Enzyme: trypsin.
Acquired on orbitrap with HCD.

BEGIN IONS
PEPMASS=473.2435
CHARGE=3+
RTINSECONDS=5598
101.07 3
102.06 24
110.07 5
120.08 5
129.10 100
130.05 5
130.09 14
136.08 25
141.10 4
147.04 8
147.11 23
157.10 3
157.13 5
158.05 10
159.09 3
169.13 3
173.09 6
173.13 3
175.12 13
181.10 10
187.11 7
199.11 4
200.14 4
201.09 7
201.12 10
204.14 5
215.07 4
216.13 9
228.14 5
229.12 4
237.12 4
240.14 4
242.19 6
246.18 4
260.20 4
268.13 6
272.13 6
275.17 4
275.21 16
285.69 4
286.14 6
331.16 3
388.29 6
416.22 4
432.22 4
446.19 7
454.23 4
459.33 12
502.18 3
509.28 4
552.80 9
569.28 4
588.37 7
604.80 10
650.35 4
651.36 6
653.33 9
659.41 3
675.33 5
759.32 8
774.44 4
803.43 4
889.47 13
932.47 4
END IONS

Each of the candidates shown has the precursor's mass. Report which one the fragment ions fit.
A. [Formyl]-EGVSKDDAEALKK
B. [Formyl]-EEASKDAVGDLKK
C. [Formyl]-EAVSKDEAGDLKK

A, which is [Formyl]-EGVSKDDAEALKK.

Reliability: 85%
Marked peaks: 147.11 y1+, 275.21 y2+, 388.29 y3+, 459.33 y4+, 588.37 y5+, 659.41 y6+, 774.44 y7+, 889.47 y8+, 509.28 y9++, 552.80 y10++, 158.05 b1+, 215.07 b2+, 759.32 b7+, 129.10 y1-H2O+, 130.09 y1-NH3+, 285.69 y5-H2O++, 130.05 a1+, 286.14 a3+, 272.13 int AEA, 331.16 int SKD, 446.19 int SKDD, 102.06 E immonium